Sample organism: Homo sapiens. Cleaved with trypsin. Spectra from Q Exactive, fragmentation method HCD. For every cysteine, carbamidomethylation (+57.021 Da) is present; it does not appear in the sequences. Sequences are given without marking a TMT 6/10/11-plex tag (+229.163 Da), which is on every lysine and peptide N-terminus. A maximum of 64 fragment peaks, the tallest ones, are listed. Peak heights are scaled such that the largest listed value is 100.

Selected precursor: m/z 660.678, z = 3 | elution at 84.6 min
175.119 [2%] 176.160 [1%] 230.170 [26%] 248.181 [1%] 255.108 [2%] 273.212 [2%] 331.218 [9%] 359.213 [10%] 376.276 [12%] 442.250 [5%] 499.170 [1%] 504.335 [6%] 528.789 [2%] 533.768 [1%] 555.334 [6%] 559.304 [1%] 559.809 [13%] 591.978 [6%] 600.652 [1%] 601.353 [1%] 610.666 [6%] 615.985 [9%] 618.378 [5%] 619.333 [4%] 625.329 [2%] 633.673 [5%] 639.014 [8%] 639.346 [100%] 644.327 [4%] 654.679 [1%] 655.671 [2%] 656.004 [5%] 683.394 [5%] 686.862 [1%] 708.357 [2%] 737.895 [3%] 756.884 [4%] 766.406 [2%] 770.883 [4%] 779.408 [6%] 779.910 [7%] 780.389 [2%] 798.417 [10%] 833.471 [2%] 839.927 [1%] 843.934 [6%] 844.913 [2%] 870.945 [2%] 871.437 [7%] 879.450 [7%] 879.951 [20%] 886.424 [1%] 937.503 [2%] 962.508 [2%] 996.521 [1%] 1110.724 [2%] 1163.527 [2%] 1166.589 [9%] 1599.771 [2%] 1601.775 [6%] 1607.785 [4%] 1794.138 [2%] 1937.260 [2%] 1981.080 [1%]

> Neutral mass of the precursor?
With 1.00728 as the proton mass, (m/z − 1.00728) × 3 = 1979.012 Da.

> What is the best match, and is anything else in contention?
#1 EM(+15.99)LQDRESQNQK - 99%

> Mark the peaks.
376.276	y1
504.335	y2
618.378	y3
833.471	y5
962.508	y6
559.809	y7 2+
737.895	y10 2+
359.213	b1
619.333	b3
601.353	y3-NH3
442.250	b2-CH4SO
555.334	b3-CH4SO
683.394	b4-CH4SO
798.417	b5-CH4SO
331.218	a1
639.346	prec-CH4SO 3+
654.679	prec-H2O 3+
230.170	tag ion

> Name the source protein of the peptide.
LIM domain only protein 7 (LMO7, Q8WWI1), residues 783 to 794.

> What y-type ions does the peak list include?
y1, y2, y3, y5, y6, y7 and y10.